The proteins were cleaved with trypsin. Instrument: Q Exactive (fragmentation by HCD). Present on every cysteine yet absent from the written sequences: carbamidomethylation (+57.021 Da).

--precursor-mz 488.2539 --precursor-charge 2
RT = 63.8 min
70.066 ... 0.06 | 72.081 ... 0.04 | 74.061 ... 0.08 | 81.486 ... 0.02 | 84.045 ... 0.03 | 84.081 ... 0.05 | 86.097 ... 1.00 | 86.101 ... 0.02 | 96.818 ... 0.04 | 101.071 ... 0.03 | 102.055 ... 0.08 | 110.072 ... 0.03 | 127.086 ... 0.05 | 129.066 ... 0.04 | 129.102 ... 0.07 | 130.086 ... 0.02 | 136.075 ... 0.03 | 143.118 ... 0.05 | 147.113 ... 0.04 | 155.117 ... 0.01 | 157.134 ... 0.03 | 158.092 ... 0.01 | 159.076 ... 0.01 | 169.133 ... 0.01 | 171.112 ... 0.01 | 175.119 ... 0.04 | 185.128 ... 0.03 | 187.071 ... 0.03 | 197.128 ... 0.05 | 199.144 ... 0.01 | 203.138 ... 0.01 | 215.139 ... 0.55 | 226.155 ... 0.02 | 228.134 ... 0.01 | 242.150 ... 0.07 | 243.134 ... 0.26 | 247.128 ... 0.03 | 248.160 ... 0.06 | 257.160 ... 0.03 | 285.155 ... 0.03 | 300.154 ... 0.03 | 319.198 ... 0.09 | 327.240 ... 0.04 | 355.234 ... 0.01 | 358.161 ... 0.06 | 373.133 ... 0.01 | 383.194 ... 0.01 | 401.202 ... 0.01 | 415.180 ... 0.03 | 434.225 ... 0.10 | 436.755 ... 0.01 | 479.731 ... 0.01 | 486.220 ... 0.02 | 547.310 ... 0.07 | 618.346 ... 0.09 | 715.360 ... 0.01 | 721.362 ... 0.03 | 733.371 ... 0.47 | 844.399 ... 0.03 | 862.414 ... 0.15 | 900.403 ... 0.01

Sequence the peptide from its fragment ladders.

Neutral mass 974.493 Da (precursor m/z 488.2539, 2+).

y-ion ladder, read starting at the C-terminus, from H2O plus a proton (19.018):
y1 147.113: +128.095 = K
y2 248.160: +101.047 = T
y3 319.198: +71.038 = A
y4 434.225: +115.027 = possibly D
y5 547.310: +113.085 = L/I
y6 618.346: +71.036 = A
y7 733.371: +115.025 = D
y8 862.414: +129.043 = E
The last y ion falls 113.09 short of MH+, which corresponds to L/I

With a proton (1.007) as the starting point, the b ladder from the N-terminus reads:
b2 243.134: +242.127 = a mass that would fit E + L/I, or K + N
b3 358.161: +115.027 = D

So far the sequence reads LEDAL[gap 115.027]ATK, with masses in place of the unread parts. L = Leu or Ile.

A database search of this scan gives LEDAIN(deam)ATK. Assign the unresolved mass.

N(deam) accounts for the 115.027 gap (calc. 115.027).
The peptide's calculated mass is 974.492 Da.

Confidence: high
Peak identities:
ion	m/z
y1	147.113
y2	248.160
y3	319.198
y4	434.225
y5	547.310
y6	618.346
y7	733.371
y8	862.414
b2	243.134
b3	358.161
y1-H2O	129.102
y1-NH3	130.086
y7-H2O	715.360
y8-H2O	844.399
a2	215.139
int(AI-CO)	157.134
int(DA-CO)	159.076
int(AI)	185.128
int(DA)	187.071
int(DAI)	300.154
int(IN(deam)AT)	401.202
int(DAIN(deam))	415.180
imm. T	74.061
imm. E-H2O	84.045
imm. K-NH3	84.081
imm. L/I	86.097
imm. E	102.055